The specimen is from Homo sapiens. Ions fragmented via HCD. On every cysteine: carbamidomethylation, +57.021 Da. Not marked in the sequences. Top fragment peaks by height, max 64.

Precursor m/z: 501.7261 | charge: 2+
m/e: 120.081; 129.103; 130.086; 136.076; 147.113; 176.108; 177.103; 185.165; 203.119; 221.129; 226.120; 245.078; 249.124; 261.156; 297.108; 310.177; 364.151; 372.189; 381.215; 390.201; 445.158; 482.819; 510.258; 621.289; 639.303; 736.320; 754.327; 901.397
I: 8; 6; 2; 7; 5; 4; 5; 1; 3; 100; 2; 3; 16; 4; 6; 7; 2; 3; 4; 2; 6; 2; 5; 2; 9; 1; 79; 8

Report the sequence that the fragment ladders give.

Precursor (2+) at m/z 501.7261: neutral mass 1001.438 Da.

From a start of water plus a proton (19.018), the y ions read from the C-terminal end:
y1 147.113: +128.095 = K
y2 310.177: +163.064 = Y
y3 381.215: +71.038 = A
y4 510.258: +129.043 = E
y5 639.303: +129.045 = E
y6 754.327: +115.024 = D
y7 901.397: +147.070 = F
What is left from the last y ion to MH+: 101.05 = T

In the b series, reading runs from the N-terminus and begins at a proton (1.007):
b2 249.124: +248.117 = possibly F + T
b3 364.151: +115.027 = D

Calculated mass 1001.434 Da; matched peptide TFDEEAYK.

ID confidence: 99%
Peaks accounted for:
* 147.113 = y1
* 310.177 = y2
* 381.215 = y3
* 510.258 = y4
* 639.303 = y5
* 754.327 = y6
* 901.397 = y7
* 249.124 = b2
* 364.151 = b3
* 129.103 = y1-H2O
* 130.086 = y1-NH3
* 621.289 = y5-H2O
* 736.320 = y6-H2O
* 221.129 = a2
* 245.078 = internal DE
* 445.158 = internal DEEA
* 120.081 = Imm-F
* 136.076 = Imm-Y